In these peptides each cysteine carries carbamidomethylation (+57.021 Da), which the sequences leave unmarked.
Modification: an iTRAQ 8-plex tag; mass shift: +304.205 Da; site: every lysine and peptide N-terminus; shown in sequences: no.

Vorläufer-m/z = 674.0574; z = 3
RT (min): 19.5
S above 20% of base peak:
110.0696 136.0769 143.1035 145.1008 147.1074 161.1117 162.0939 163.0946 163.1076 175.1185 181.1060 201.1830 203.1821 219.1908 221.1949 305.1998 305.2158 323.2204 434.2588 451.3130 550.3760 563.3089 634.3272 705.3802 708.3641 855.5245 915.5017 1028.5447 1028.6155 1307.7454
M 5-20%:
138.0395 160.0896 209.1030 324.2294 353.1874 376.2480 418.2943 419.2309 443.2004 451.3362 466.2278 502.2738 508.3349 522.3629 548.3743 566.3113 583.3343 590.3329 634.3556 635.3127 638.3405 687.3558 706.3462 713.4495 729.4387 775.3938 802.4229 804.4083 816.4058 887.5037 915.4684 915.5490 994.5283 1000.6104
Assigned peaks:
| m/z | ion |
|---|---|
| 110.07 | imm(H) |
| 136.08 | imm(Y) |
| 324.23 | internal PLI |
| 434.26 | b1 |
| 443.20 | internal HAAY |
| 451.31 | y1 |
| 550.38 | y2 |
| 563.31 | b2 |
| 583.33 | b8^2 |
| 634.33 | b3 |
| 687.36 | b4-H2O |
| 705.38 | b4 |
| 713.45 | y3 |
| 729.44 | y11^2 |
| 802.42 | b5 |
| 855.52 | y5 |
| 915.50 | b6 |
| 1307.75 | b10 |
Candidates:
- EEAAPLIHAAYVK [99%]
Mods: only the fixed ones
Theoretical neutral mass: 2019.1614 Da
Error: -5.5 ppm
Backbone bonds with an ion: 10 of 12
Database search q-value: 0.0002
Protein match: Eukaryotic translation initiation factor 3 subunit A (Ahy_B06g081995, A0A444YMJ1)
Taxon: Arachis hypogaea
Precursor neutral mass: 2019.150 Da

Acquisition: Origin (species): Arachis hypogaea. Recorded for this sample: run type: fraction series; material: shell; extract: high-pH reversed-phase peptide fraction; itraq channels: mixed treatment conditions. Proteins were cut into peptides with trypsin. Instrument used: TripleTOF 5600.